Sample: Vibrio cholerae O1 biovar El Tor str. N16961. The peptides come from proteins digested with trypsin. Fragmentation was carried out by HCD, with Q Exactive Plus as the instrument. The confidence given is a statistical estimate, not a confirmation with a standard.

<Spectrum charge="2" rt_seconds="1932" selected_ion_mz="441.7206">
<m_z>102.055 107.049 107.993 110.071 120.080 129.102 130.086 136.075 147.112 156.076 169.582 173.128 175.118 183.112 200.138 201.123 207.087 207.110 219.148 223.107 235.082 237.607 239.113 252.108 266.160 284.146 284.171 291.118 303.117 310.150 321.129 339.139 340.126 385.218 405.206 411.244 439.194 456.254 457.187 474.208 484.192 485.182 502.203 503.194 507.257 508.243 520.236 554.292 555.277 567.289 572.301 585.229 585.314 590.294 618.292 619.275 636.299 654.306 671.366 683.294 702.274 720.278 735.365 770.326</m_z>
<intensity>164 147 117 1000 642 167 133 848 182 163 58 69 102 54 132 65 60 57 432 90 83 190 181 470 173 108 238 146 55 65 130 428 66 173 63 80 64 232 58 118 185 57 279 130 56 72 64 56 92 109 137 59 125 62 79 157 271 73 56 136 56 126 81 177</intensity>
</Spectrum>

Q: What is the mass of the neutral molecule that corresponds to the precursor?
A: 881.427 Da, where the mass equals 2 times (m/z − 1.00728).

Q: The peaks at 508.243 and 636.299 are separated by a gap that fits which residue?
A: Measured gap 128.056 versus residue mass 128.059: a match to glutamine (Q).

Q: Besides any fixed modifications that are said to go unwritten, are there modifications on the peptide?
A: Yes, the peptide carries oxidation on M5.

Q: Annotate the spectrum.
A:
| m/z | ion |
|---|---|
| 147.112 | y1+ |
| 508.243 | y4+ |
| 636.299 | y5+ |
| 735.365 | y6+ |
| 129.102 | y1-H2O+ |
| 130.086 | y1-NH3+ |
| 572.301 | y5-CH4SO+ |
| 618.292 | y5-H2O+ |
| 619.275 | y5-NH3+ |
| 219.148 | a2+ |
| 120.080 | immonium F |

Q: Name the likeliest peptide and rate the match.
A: FVQDM[Oxidation]VK
How sure: firm, 99%

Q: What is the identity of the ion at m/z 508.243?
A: The peak at m/z 508.243 is y4+: the last 4 residues (DMVK), charge 1+.

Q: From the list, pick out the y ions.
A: y1, y4, y5 and y6.

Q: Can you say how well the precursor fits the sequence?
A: The theoretical m/z is 441.7231, which gives an error of -5.7 ppm.